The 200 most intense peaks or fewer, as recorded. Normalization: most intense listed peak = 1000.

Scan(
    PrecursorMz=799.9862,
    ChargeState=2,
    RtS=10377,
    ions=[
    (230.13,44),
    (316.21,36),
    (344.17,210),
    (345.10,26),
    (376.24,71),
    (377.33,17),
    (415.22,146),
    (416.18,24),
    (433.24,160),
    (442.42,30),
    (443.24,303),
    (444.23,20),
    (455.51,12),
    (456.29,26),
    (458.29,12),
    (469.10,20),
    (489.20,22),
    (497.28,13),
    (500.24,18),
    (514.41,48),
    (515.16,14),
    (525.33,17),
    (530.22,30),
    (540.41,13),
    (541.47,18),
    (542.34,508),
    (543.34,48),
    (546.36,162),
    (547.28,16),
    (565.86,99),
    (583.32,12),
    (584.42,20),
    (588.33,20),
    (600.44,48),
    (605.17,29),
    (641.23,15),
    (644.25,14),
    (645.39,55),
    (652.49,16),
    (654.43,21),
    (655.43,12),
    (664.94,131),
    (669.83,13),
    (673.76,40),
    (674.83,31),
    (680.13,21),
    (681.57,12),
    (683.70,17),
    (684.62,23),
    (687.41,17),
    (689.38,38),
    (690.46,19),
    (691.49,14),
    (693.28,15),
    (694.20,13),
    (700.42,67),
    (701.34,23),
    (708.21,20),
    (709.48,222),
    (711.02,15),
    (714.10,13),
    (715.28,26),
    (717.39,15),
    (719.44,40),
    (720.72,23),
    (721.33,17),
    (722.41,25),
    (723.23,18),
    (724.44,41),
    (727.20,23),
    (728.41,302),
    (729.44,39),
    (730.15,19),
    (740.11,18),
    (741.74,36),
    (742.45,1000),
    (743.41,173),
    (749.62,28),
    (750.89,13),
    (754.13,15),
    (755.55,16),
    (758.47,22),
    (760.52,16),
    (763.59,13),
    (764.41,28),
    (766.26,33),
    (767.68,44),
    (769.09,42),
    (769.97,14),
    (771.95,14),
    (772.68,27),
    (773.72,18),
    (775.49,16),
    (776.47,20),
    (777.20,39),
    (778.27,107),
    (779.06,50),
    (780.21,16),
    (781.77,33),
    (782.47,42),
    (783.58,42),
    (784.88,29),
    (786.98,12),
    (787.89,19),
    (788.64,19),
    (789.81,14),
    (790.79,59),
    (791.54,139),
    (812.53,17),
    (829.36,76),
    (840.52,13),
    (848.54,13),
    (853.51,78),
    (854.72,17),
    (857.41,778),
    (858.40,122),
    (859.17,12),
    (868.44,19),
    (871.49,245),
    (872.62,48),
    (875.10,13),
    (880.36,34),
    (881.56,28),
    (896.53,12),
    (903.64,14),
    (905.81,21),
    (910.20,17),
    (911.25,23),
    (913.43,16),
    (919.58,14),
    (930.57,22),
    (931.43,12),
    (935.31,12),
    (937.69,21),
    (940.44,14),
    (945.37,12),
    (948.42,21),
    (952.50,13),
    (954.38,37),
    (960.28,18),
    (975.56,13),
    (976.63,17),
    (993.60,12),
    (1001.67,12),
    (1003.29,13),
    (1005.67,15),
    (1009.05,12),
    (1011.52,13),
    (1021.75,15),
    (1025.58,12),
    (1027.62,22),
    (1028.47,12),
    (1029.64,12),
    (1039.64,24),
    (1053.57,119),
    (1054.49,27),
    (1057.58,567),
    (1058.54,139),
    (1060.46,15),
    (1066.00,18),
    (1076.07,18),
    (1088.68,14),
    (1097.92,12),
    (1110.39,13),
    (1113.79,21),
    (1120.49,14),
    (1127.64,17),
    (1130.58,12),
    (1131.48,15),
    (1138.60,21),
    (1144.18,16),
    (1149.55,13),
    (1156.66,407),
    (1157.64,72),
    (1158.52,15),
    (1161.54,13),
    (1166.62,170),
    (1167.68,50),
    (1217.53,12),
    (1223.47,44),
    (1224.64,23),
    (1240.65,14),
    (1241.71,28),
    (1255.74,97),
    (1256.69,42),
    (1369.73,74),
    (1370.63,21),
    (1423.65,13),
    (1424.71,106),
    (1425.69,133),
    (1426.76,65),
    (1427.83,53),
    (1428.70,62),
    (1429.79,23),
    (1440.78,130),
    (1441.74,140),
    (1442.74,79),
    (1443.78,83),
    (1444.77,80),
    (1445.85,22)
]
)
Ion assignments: a1 (316.21) | b1 (344.17) | y1 (376.24) | y1 13C (377.33) | a2 or y2-H2O (415.22) | y2 (433.24) | b2 (443.24) | b2 13C (444.23) | a3 (514.41) | b3 (542.34) | b3 13C (543.34) | y3 (546.36) | y3 13C (547.28) | y4 (645.39) | a4 (700.42) | y5-H2O (724.44) | b4 (728.41) | b4 13C (729.44) | y5 (742.45) | y5 13C (743.41) | y6-H2O (853.51) | b5 (857.41) | b5 13C (858.40) | y6 (871.49) | y6 13C (872.62) | y7-H2O (1039.64) | b7 (1053.57) | b7 13C (1054.49) | y7 (1057.58) | y7 13C (1058.54) | y8 (1156.66) | y8 13C (1157.64) | b8 (1166.62) | b8 13C (1167.68) | y9 (1255.74) | y9 13C (1256.69)
What it could be:
1. (+229.16)-NVVWEPVLGK(+229.16) (99%)
Molecular formula: C70[13C]8H125N15[15N]2O18 | Monoisotopic mass: 1597.9598 Da | Precursor mass error: -1.2 ppm | Bond coverage: 9 of 9 | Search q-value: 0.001 | Source protein: Collagen alpha-1(XII) chain (Col12a1, Q60847) | Position in protein: 1583-1592 | Precursor neutral mass: 1597.958 Da | Specificity: one end was not made by the enzyme

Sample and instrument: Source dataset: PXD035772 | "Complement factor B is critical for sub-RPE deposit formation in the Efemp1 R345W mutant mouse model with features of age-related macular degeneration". The sample was obtained from Mus musculus. Proteins were subjected to digestion with trypsin. The measurements used Orbitrap Fusion Lumos as the mass spectrometer and CID for fragmentation. The fragment scans are low resolution (about ±0.5 m/z).